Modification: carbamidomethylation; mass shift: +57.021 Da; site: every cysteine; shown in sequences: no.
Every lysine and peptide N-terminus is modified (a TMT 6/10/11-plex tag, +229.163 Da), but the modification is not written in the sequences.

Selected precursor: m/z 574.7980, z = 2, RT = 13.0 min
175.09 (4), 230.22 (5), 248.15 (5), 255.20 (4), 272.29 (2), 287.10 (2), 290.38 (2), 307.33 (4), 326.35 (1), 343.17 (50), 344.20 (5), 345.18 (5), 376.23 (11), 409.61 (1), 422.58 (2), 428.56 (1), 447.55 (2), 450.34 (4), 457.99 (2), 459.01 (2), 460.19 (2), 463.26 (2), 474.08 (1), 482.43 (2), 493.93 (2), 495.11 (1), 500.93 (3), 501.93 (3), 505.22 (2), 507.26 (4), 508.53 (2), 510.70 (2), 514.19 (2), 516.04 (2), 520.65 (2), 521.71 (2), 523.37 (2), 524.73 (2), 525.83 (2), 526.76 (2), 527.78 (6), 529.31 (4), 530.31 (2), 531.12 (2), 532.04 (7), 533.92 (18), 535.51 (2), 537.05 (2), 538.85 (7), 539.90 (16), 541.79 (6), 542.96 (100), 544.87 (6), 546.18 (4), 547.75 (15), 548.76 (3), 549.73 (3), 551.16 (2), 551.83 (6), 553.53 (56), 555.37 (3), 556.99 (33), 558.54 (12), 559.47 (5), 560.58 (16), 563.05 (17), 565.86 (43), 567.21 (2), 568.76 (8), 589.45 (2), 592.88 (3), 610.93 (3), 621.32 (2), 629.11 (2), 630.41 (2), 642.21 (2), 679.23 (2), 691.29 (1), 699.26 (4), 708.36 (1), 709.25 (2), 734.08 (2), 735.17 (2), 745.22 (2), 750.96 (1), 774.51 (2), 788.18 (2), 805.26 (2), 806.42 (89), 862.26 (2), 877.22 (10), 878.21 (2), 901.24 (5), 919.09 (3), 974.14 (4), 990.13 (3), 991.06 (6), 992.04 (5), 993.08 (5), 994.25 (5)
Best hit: GYGPSDAPR (prob. 99%)
PTMs: only the fixed ones; Calculated mass: 1147.5825 Da; Error: -0.9 ppm; Share of listed intensity explained: 29%; Cleavages seen: 6 of 8; From protein: Epoxide hydrolase 3 (EPHX3, Q9H6B9); Observed mass: 1147.581 Da
Fragment matches:
175.09 → y1
343.17 → y3
507.26 → b3
565.86 → precursor-18^2
699.26 → y7
788.18 → b6-18
806.42 → b6
862.26 → y8
877.22 → b7
878.21 → b7+i

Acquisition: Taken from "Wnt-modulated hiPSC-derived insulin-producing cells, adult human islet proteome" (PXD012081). Material from Homo sapiens was analysed. Recorded for this sample: run type: fraction series; material: hiPSC-derived pancreatic endocrine cells and adult pancreatic islets (mixed in TMT pool); extract: basic pH reversed-phase peptide fraction. Digestion protease: trypsin. Instrument and fragmentation method: Orbitrap Fusion, CID. Fragment masses are of low resolution, good to about 0.5 m/z.